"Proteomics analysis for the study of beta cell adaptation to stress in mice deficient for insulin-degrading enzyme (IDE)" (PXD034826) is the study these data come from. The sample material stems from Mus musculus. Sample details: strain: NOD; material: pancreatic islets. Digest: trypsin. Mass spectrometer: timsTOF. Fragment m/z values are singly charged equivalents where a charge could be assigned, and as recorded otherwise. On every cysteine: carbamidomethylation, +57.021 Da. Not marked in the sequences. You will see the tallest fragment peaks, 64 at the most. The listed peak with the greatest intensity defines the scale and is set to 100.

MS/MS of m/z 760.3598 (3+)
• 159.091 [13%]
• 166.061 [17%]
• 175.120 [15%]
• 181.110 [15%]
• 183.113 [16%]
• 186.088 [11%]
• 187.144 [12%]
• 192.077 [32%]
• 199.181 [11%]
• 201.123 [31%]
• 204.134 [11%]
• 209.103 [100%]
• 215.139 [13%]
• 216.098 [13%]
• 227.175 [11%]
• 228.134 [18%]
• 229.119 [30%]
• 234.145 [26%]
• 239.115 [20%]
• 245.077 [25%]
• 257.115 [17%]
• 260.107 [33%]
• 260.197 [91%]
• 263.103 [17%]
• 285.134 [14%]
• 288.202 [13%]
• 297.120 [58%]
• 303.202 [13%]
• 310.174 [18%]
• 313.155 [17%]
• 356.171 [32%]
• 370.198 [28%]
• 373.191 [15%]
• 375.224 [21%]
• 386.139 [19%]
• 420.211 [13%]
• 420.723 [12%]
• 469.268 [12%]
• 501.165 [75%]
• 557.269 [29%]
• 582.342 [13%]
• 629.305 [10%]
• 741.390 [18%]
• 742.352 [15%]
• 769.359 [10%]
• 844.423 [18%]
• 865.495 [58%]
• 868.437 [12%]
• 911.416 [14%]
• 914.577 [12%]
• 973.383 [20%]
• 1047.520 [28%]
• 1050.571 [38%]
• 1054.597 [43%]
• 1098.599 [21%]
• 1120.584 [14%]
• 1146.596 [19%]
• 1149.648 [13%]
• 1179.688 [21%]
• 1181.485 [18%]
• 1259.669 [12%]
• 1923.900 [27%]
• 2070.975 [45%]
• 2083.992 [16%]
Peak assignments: b2 (209.103) | y19 (2070.975) | b3 (356.171) | y5 (557.269) | y18 (1923.900) | y2 (234.145) | y10 (1098.599) | y7 (741.390) | b11 (1181.485) | b6-H2O^2 (313.155) | a2 (181.110) | y4 (420.211)
Putative IDs:
1) AHFSISNSAEDPFIAIHADSK and a sodium ion in place of a proton (+21.982 Da), position not fixed by the fragments (40%)